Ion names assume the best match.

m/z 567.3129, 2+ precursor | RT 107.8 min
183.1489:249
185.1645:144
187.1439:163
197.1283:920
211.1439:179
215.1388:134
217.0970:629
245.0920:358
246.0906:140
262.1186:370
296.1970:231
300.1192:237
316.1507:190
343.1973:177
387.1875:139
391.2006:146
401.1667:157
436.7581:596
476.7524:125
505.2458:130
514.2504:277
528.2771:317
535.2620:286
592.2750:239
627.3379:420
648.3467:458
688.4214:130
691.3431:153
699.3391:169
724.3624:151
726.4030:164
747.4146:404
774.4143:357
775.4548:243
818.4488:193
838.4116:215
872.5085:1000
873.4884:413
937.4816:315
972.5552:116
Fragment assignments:
y6: 688.4214
y7: 775.4548
y8: 872.5085
y8++: 436.7581
b2: 262.1186
b2-NH3: 245.0920
PSD internal: 300.1192
PSDT internal: 401.1667
PSDTL internal: 514.2504
PSDTLL internal: 627.3379
Peptide call: FNPSDTLLVK [90%]
Modified residues: none | Elemental formula: C52H84N12O16 | Calculated mass: 1132.6128 Da | Error: -1.4 ppm | Matched intensity: 33% | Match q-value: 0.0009 | From protein: tRNA-2-methylthio-N(6)-dimethylallyladenosine synthase (miaB, Q8KB05) | Precursor neutral mass: 1132.611 Da | Stretches of unproven order: F1-N2, D5-K10

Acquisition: The sample originates from Chlorobaculum tepidum TLS. Sample details: material: whole cell lysate; time: 40 hours post incubation. Protein digestion was performed with trypsin. Fragmented using HCD.